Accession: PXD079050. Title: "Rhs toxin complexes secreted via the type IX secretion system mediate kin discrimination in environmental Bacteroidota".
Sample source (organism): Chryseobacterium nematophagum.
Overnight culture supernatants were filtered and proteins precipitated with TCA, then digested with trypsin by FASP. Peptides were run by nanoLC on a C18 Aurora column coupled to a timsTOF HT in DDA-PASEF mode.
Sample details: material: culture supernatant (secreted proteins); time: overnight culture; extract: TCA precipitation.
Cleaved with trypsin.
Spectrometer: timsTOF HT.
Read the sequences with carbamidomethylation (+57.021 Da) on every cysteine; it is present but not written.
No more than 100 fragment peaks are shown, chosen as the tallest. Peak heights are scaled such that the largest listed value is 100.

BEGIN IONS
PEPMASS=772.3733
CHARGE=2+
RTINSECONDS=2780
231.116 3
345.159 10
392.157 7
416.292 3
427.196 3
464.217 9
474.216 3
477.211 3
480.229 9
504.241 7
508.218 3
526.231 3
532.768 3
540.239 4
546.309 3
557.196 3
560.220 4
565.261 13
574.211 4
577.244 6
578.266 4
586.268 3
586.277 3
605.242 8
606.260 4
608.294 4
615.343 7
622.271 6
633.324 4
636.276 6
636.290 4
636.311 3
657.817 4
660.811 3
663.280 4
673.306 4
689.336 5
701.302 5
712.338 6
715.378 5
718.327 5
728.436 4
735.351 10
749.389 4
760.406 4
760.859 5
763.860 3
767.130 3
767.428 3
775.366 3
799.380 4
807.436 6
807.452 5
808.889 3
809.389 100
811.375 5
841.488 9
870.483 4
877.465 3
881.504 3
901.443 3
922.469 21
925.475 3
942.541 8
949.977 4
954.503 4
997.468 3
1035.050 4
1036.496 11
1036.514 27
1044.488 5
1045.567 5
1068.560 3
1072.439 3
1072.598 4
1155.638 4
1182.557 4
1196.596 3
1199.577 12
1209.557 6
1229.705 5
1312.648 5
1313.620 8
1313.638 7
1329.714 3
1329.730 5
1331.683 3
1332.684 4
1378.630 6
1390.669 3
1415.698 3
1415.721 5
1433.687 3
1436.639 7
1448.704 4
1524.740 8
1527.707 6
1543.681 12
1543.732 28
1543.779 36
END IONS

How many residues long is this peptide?
Peptide length = 13 residues.

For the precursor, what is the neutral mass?
Take the m/z, subtract 1.00728, multiply what remains by 2, and you get 1542.732 Da.

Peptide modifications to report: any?
No modifications to list.

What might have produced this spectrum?
VMNYNLPFTMEGK
Certainty: firm
Also possible: n/a

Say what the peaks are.
231.12: b2, 345.16: b3, 392.16: int NYN, 464.22: y4, 480.23: a4, 508.22: b4, 565.26: y5, 605.24: b5-17, 606.26: int PFTME, 622.27: b5, 663.28: int PFTMEG, 712.34: y6, 718.33: b6-17, 735.35: b6, 763.86: parent-17^2, 809.39: y7, 922.47: y8, 1036.51: y9, 1182.56: y10-17, 1199.58: y10, 1313.62: y11, 1543.73: parent

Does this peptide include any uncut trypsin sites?
No.